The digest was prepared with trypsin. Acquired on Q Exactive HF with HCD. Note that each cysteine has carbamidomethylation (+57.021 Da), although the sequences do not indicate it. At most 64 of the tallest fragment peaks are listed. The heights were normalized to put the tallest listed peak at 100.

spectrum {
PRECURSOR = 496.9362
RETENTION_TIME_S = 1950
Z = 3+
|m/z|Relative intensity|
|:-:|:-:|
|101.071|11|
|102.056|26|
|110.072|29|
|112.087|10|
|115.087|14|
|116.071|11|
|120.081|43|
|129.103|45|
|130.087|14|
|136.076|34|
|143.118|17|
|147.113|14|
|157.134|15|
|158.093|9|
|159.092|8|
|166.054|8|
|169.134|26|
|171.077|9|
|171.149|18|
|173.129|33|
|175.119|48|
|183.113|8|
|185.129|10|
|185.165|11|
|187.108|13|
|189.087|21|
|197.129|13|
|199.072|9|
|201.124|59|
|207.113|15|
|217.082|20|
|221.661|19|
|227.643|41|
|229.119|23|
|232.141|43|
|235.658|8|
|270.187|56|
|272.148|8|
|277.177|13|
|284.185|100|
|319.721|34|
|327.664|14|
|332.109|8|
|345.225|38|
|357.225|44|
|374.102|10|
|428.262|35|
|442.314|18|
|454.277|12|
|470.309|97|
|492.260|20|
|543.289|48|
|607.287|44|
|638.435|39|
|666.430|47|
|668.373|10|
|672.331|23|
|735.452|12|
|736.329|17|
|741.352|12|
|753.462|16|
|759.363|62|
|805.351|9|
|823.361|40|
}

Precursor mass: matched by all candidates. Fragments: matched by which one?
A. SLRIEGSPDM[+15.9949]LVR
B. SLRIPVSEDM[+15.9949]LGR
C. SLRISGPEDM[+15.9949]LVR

Choose B, SLRIPVSEDM[+15.9949]LGR.

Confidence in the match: confident
Assigned peaks: 102.056 = E immonium, 112.087 = R-NH3 immonium, 158.093 = y1-NH3, 169.134 = int(PV-CO), 173.129 = a2, 175.119 = y1, 183.113 = b2-H2O, 187.108 = int(VS), 189.087 = int(SE-CO), 197.129 = int(PV), 199.072 = int(SE-H2O), 201.124 = b2, 217.082 = int(SE), 232.141 = y2, 235.658 = b4++, 284.185 = b5++, 332.109 = int(SED), 345.225 = y3, 357.225 = b3, 428.262 = y4-CH4SO, 442.314 = a4, 470.309 = b4, 492.260 = y4, 543.289 = y5-CH4SO, 607.287 = y5, 638.435 = a6, 666.430 = b6, 672.331 = y6-CH4SO, 735.452 = b7-H2O, 736.329 = y6, 753.462 = b7, 759.363 = y7-CH4SO, 805.351 = y7-H2O, 823.361 = y7